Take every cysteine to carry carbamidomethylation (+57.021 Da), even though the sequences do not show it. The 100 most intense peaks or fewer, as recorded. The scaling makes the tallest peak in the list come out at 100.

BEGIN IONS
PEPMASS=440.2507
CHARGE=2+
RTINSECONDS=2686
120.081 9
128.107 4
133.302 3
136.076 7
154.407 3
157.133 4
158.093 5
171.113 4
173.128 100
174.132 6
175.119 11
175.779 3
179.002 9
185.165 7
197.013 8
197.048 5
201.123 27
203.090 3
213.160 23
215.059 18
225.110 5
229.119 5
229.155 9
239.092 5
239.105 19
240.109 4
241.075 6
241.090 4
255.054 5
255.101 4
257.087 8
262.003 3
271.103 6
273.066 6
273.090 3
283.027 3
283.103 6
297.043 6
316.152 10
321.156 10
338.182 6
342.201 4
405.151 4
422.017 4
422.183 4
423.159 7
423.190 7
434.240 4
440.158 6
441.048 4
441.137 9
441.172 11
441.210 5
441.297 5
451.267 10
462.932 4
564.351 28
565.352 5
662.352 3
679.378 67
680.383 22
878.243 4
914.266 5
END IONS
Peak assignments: 175.119 (y1), 338.182 (y2), 451.267 (y3), 564.351 (y4), 679.378 (y5), 201.123 (b2), 316.152 (b3), 158.093 (y1-NH3), 321.156 (y2-NH3), 434.240 (y3-NH3), 662.352 (y5-NH3), 173.128 (a2), 229.119 (LD internal), 342.201 (LDL internal), 136.076 (Imm-Y), 174.132 (a2 isotope), 565.352 (y4 isotope), 680.383 (y5 isotope)
Likeliest peptide: SLDLIYR
Confidence: very strong, 99%
PTMs: none; Elemental formula: C40H66N10O12; Precursor error: +0.8 ppm; Share of listed intensity explained: 54%; Measured neutral mass: 878.487 Da; Peptide ends: one end was not made by the enzyme; Order taken from the database: S1-L2

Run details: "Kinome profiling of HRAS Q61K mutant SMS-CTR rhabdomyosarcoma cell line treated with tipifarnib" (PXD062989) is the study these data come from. Organism: Homo sapiens. The sample: strain: SMS-CTR; material: rhabdomyosarcoma cell line; genotype: HRAS Q61K mutant; extract: multiplexed kinase inhibitor bead enrichment. The digesting enzyme was trypsin. Instrument: Q Exactive HF (fragmentation by HCD).